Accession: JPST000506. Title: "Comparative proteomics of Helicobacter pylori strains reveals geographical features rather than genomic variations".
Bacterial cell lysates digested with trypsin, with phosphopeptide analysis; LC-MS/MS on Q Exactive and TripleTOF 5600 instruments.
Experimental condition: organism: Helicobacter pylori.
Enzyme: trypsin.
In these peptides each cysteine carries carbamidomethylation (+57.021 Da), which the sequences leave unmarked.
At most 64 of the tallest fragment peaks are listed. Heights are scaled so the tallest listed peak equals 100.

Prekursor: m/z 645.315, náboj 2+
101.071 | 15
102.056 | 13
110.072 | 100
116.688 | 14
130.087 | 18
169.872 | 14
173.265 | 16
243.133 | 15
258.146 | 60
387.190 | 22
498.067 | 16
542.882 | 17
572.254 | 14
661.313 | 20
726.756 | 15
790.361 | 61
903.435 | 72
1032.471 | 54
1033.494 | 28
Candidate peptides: {"SGIELEQEEQK": "90%"}
Modifications: none
Molecular formula: C53H88N14O23
Theoretical neutral mass: 1288.6147 Da
Intensity explained: 60%
Precursor neutral mass: 1288.615 Da
Order not fixed by the main ion series: S1-I3, Q7-K11
Peaks accounted for: 101.071 is imm(Q); 102.056 is imm(E); 130.087 is y1-NH3; 243.133 is int(IE); 258.146 is b3; 387.190 is b4; 661.313 is y5; 790.361 is y6; 903.435 is y7; 1032.471 is y8